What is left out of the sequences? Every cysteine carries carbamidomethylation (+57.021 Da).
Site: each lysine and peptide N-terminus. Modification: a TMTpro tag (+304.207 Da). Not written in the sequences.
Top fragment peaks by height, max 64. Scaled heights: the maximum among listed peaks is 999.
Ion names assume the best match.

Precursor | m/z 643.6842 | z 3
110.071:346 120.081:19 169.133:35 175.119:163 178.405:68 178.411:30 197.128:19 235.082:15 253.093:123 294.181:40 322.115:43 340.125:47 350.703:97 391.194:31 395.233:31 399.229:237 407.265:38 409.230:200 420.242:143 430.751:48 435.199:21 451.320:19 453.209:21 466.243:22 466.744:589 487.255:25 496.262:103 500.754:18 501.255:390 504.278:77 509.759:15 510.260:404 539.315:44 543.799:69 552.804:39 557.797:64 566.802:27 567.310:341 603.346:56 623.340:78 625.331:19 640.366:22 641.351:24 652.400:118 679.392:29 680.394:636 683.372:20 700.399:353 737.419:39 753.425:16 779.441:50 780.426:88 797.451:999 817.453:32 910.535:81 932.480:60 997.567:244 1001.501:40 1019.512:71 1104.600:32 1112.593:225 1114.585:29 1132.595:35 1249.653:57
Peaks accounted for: 175.119: y1, 391.194: y3, 504.278: y4, 603.346: y5, 700.399: y6, 350.703: y6++, 797.451: y7, 399.229: y7++, 910.535: y8, 997.567: y9, 1112.593: y10, 1249.653: y11, 625.331: y11++, 420.242: b1, 567.310: b2, 680.394: b3, 817.453: b4, 409.230: b4++, 932.480: b5, 466.744: b5++, 1019.512: b6, 510.260: b6++, 1132.595: b7, 566.802: b7++, 487.255: y4-NH3, 683.372: y6-NH3, 779.441: y7-H2O, 780.426: y7-NH3, 1001.501: b6-H2O, 501.255: b6-H2O++, 1114.585: b7-H2O, 557.797: b7-H2O++, 539.315: a2, 652.400: a3, 1104.600: a7, 169.133: int(PV-CO), 197.128: int(PV), 253.093: int(HD), 294.181: int(PPV), 322.115: int(HDS-H2O), 340.125: int(HDS), 407.265: int(LPPV), 453.209: int(IHDS), 623.340: int(PPVLTD), 110.071: imm H, 120.081: imm F
Peptide call: DFIHDSLPPVLTDR, probability 99%
Calculated monoisotopic mass: 1928.0328 Da
Bonds covered: 12 of 13
Species: Homo sapiens
Residues the ladder does not order: T12-D13

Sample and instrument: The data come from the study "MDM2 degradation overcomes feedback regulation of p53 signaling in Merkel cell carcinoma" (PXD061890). The sample was taken from Homo sapiens. Protein cleavage by trypsin. For these measurements the instrument was Orbitrap Fusion Lumos and fragmentation was done by HCD.